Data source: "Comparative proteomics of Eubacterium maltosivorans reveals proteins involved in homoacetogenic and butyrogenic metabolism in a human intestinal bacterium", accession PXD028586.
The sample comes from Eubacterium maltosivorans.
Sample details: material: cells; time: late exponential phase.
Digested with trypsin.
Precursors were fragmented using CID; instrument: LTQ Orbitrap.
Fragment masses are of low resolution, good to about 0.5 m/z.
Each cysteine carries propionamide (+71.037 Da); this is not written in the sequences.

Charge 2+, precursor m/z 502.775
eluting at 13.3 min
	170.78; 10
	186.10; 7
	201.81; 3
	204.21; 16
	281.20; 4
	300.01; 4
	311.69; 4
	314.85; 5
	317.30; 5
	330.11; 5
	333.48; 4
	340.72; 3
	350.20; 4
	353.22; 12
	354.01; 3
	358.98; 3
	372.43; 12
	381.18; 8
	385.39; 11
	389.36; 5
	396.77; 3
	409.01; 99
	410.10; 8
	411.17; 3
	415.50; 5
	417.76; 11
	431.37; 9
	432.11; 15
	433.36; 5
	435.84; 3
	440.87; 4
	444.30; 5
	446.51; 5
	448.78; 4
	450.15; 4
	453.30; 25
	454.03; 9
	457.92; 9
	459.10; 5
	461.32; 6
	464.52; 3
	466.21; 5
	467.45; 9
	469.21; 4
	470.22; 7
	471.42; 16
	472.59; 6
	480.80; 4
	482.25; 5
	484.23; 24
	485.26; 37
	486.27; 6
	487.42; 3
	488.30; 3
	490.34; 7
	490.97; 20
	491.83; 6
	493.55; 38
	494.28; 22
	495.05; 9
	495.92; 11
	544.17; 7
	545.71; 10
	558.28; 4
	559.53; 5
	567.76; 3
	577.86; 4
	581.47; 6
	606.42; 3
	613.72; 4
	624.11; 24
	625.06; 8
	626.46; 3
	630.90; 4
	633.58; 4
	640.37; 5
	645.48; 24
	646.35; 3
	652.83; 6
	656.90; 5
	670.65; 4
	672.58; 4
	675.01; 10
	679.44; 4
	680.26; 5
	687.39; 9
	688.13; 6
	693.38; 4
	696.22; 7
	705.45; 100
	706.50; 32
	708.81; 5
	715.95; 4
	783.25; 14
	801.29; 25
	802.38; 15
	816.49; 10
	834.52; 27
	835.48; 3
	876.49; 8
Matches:
  VAEPFKEGK: high
Molecular formula: C46H73N11O14 | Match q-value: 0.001 | Protein match: sn-glycerol-1-phosphate dehydrogenase (CPZ25_014105, A0A4P9C9Y8) | Location: 45-53 | Protein's organism: Eubacterium maltosivorans | Precursor neutral mass: 1003.535 Da | Residues whose order the peaks leave open: P4-F5, K6-E7, G8-K9
Peak identities:
y2 204.21
y6++ 353.22
y7-H2O++ 409.01
y7++ 417.76
y8++ 453.30
y4 461.32
p-H2O++ 493.55
y6-H2O 687.39
y6 705.45
y6 13C 706.50
y7-H2O 816.49
y7 834.52
y7 13C 835.48